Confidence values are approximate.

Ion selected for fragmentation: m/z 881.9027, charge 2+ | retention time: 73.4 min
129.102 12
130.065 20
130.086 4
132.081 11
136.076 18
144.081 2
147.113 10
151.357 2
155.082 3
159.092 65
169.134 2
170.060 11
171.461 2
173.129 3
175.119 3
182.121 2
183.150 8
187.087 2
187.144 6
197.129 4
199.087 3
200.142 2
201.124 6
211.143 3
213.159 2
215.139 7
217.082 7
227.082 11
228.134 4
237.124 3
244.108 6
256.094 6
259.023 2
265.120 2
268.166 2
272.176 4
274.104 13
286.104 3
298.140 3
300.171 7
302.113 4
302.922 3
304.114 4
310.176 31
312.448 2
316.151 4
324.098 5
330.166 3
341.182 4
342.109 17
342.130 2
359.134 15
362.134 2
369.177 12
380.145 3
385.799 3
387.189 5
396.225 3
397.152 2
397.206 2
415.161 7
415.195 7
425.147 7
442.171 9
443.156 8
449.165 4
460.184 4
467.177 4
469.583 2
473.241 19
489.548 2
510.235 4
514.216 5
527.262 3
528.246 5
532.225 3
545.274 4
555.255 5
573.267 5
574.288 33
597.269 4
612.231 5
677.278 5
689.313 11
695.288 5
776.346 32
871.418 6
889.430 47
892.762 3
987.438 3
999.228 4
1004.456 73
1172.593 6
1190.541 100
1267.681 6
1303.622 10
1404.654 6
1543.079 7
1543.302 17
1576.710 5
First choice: WGDTLWDLSDTYYK
Probability correct: 99%
PTMs: none
Chemical formula: C83H111N17O26
Monoisotopic mass: 1761.7886 Da
Precursor mass error: +1.3 ppm
Share of listed intensity explained: 70%
Protein match: Hsp70 family protein (FUT82_10925, A0A0B7GT10)
Neutral mass: 1761.791 Da
Order not fixed by the main ion series: none
Interpreted peaks: y(1) (147.113), y(2) (310.176), y(3) (473.241), y(4) (574.288), y(5) (689.313), y(6) (776.346), y(7) (889.430), y(8) (1004.456), y(9) (1190.541), y(10) (1303.622), y(13) (1576.710), b(2) (244.108), b(3) (359.134), b(4) (460.184), b(5) (573.267), y(1)-18 (129.102), y(1)-17 (130.086), y(7)-18 (871.418), b(4)-18 (442.171), b(5)-18 (555.255), a(5) (545.274), int(LS-28) (173.129), int(TL-28) (187.144), int(TL-18) (197.129), int(LS) (201.124), int(TL) (215.139), int(DT) (217.082), int(TY-28) (237.124), int(GDT-18) (256.094), int(TY) (265.120), int(LW-28) (272.176), int(GDT) (274.104), int(SDT-18) (286.104), int(DLS-18) (298.140), int(LW) (300.171), int(WD) (302.113), int(SDT) (304.114), int(DLS) (316.151), int(DTL) (330.166), int(DTY-18) (362.134), int(DTY) (380.145), int(GDTL) (387.189), int(LWD) (415.195), int(SDTY) (467.177), imm Y (136.076), imm W (159.092)

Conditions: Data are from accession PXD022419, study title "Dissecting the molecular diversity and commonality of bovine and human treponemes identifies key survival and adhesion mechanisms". Sample details: organism: Treponema phagedenis; material: cell pellet. The sample was digested using trypsin. Instrument used: Q Exactive.